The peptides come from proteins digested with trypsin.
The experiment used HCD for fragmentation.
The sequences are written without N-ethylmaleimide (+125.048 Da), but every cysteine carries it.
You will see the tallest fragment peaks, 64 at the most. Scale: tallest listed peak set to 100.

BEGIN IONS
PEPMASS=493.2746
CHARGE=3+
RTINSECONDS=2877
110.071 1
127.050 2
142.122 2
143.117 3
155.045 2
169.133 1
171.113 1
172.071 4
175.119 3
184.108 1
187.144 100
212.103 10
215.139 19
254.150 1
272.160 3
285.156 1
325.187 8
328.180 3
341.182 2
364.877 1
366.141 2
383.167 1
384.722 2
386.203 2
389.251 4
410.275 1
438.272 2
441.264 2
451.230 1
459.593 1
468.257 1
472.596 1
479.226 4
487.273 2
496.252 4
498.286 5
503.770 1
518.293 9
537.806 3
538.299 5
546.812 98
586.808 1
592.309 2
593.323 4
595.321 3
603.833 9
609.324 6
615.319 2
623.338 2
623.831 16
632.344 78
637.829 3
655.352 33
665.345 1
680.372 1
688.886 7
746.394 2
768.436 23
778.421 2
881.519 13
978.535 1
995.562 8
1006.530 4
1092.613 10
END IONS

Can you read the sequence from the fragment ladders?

For the precursor at m/z 493.2746 in charge state 3+, the neutral mass is 1476.802 Da.

y ladder, starting at 19.018 for water plus a proton, read from the C-terminus:
y1 175.119: +156.101 = R
y3 389.251: +214.132 = a gap that fits L/I + T (order open)
y4 518.293: +129.042 = E
y5 655.352: +137.059 = H
y6 768.436: +113.084 = L/I
y7 881.519: +113.083 = L/I
y8 995.562: +114.043 = N
y9 1092.613: +97.051 = P
What remains between the final y ion and the whole peptide (MH+)? 385.20 = a stretch of undetermined residues

With a proton (1.007) as the starting point, the b ladder from the N-terminus reads:
b2 215.139: +214.132 = a gap that fits L/I + T (order open)
b3 272.160: +57.021 = G
b4 386.203: +114.043 = N

So far the sequence reads <gap 214.132>GNPNLLHE<gap 214.132>R, with masses in place of the unread parts. Any L could be I.

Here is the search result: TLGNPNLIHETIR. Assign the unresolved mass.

- TL: calculated 214.132, observed 214.132
- TI: calculated 214.132, observed 214.132
Calculated mass 1476.805 Da; observed 1476.802 Da.

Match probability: 99%
Fragment annotation:
110.071,Imm-H
143.117,int. LG-CO
171.113,int. LG
172.071,int. GN
175.119,y1
184.108,int. NP-CO
187.144,a2
212.103,int. NP
215.139,b2
254.150,b3-H2O
272.160,b3
285.156,int. LGN
325.187,int. PNL
328.180,y5^2
383.167,int. GNPN
384.722,y6^2
386.203,b4
389.251,y3
438.272,int. PNLI
441.264,y7^2
459.593,y12^3
487.273,prec-H2O^3
498.286,y8^2
518.293,y4
537.806,y9-H2O^2
538.299,y9-NH3^2
546.812,y9^2
586.808,b11-H2O^2
595.321,y10-NH3^2
603.833,y10^2
623.338,y11-H2O^2
623.831,y11-NH3^2
632.344,y11^2
655.352,y5
680.372,y12-NH3^2
688.886,y12^2
768.436,y6
881.519,y7
978.535,y8-NH3
995.562,y8
1092.613,y9